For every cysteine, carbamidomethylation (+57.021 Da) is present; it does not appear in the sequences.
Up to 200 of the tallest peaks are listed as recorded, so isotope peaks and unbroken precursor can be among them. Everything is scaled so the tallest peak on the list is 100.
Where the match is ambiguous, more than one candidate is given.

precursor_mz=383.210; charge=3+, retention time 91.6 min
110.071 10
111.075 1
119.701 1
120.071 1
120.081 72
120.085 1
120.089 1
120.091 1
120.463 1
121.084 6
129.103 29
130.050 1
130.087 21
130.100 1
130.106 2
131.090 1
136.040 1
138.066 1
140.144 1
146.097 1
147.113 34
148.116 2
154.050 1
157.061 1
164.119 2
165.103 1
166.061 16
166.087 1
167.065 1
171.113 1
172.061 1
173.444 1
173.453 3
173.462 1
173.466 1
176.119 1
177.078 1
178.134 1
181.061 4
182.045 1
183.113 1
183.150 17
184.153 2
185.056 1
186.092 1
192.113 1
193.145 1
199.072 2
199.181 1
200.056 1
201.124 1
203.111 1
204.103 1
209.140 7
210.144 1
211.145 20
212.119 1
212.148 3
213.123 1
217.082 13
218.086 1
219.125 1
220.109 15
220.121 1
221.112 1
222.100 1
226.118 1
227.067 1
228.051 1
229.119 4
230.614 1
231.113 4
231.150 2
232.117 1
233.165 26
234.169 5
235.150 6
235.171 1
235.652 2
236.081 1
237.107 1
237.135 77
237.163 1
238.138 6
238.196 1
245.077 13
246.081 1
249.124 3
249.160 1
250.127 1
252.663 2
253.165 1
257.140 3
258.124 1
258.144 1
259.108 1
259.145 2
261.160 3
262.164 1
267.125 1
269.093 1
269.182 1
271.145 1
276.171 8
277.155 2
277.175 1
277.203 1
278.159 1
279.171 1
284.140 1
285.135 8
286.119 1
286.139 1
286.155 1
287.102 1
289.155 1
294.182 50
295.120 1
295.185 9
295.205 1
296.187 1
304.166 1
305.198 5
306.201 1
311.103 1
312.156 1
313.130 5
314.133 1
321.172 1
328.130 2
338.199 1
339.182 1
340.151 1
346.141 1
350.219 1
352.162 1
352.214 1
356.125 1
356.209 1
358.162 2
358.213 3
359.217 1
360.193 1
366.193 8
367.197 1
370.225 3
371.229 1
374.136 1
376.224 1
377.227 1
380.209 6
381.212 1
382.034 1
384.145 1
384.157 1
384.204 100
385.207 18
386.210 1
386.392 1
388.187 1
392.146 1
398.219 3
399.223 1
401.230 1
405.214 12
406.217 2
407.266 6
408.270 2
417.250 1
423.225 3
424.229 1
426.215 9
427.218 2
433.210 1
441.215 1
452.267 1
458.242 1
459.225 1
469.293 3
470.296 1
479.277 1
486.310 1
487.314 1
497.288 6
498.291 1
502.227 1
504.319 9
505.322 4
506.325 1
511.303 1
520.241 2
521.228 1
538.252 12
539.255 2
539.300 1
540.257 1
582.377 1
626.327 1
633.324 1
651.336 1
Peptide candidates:
- VHFLLDEFK - 0.99
Modifications: none
Molecular formula: C56H82N12O14
Monoisotopic mass: 1146.6073 Da
Matched intensity: 58%
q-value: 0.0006
Source protein: UDP-N-acetylmuramate--L-alanine ligase (murC, Q8RDQ2)
Location: 375-383
What each peak is: 147.113: y1, 294.182: y2, 423.225: y3, 212.119: y3^2, 538.252: y4, 651.336: y5, 237.135: b2, 497.288: b4, 129.103: y1-18, 130.087: y1-17, 276.171: y2-18, 277.155: y2-17, 405.214: y3-18, 203.111: y3-18^2, 520.241: y4-18, 521.228: y4-17, 633.324: y5-18, 219.125: b2-18, 366.193: b3-18, 479.277: b4-18, 209.140: a2, 356.209: a3, 469.293: a4, 201.124: LD-28 internal, 217.082: DE-28 internal, 227.067: DE-18 internal, 229.119: LD internal, 233.165: FL-28 internal, 245.077: DE internal, 257.140: HF-28 internal, 261.160: FL internal, 285.135: HF internal, 340.151: LDE-18 internal, 358.162: LDE internal, 374.136: DEF-18 internal, 392.146: DEF internal, 398.219: HFL internal, 511.303: HFLL internal, 110.071: imm. H, 120.081: imm. F, 111.075: imm. H+i, 131.090: y1-17+i, 148.116: y1+i, 210.144: a2+i, 218.086: DE-28 internal+i, 234.169: FL-28 internal+i, 235.171: FL-28 internal+2i, 238.138: b2+i, 246.081: DE internal+i, 258.144: HF-28 internal+i, 262.164: FL internal+i, 277.175: y2-18+i, 278.159: y2-17+i, 286.139: HF internal+i, 295.185: y2+i, 296.187: y2+2i, 367.197: b3-18+i, 399.223: HFL internal+i, 406.217: y3-18+i, 424.229: y3+i, 470.296: a4+i, 498.291: b4+i, 539.255: y4+i, 540.257: y4+2i

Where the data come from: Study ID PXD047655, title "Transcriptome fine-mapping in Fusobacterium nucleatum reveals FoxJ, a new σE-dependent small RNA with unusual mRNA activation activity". The specimen is from Fusobacterium nucleatum subsp. nucleatum ATCC 23726. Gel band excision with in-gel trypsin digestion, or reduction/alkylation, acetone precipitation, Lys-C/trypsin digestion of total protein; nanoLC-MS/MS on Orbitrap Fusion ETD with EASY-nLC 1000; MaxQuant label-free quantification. Sample conditions: strain: ATCC 23726; material: cells; genome: NZ_CP028109.1. Proteolysis: trypsin. Instrument = Orbitrap Fusion; fragmentation = HCD.